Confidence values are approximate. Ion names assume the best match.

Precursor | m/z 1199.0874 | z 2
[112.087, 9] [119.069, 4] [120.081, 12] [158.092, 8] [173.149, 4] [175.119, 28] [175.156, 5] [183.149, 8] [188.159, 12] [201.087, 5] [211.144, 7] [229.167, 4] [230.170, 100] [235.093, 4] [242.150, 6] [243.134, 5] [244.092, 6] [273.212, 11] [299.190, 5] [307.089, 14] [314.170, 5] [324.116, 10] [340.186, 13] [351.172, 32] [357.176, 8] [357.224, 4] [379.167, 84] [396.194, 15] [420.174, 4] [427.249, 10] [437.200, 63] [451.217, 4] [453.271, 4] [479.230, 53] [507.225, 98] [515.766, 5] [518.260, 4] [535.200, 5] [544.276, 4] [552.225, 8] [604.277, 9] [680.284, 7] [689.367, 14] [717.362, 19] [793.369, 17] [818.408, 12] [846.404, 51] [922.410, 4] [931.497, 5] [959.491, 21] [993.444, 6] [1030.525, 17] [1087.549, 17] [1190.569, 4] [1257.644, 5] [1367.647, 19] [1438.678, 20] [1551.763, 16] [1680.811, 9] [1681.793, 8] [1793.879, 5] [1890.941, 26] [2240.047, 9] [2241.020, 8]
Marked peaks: y1 at 175.12, y2 at 324.12, y3 at 437.20, y4 at 552.23, y5 at 680.28, y6 at 793.37, y7 at 922.41, y8 at 993.44, y12 at 1367.65, y13 at 1438.68, y14 at 1551.76, y15 at 1680.81, y16 at 1793.88, y17 at 1890.94, b1 at 379.17, b2 at 507.23, b3 at 604.28, b4 at 717.36, b5 at 846.40, b6 at 959.49, b7 at 1030.53, b8 at 1087.55, b10 at 1257.64, y1-NH3 at 158.09, y2-NH3 at 307.09, y3-NH3 at 420.17, y4-NH3 at 535.20, a1 at 351.17, a2 at 479.23, a4 at 689.37, a5 at 818.41, a6 at 931.50, parent-NH3++ at 1190.57, int. PL-CO at 183.15, int. AE at 201.09, int. PL at 211.14, int. LQ at 242.15, int. LE at 243.13, int. QD at 244.09, int. ELA at 314.17, int. PLE at 340.19, int. LQD at 357.18, int. PLEL at 453.27, imm. R-NH3 at 112.09, imm. F at 120.08, cleaved tag at 230.17
Putative IDs:
- [+229.1629]-C[+45.9877]QPLELAGLGFAELQDLC[+45.9877]R - 99%
Elemental formula: C100[13C]4H170N25[15N]O30S4
Calculated mass: 2396.1564 Da
Error: +1.6 ppm
From protein: Troponin I, cardiac muscle (TNNI3, P02646)
Position in protein: 80-98
Order taken from the database: L9-G10

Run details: The origin of the sample is Oryctolagus cuniculus. The study tests whether microflow LC-MS/MS can replace nanoflow LC-MS/MS for deep TMT-based proteomics, applied to rabbit left ventricular myocardium from severe daunorubicin-induced cardiomyopathy. Three daunorubicin-treated and three saline control rabbits were TMT-labelled, pooled, and analysed after 1D or 2D (high-pH fractionation) separation. Recorded for this sample: strain: New Zealand White; material: left ventricular myocardium; tmt channels: daunorubicin-treated and saline control, 3 animals each. Protein cleavage by trypsin. Run on Q Exactive, fragmented with HCD.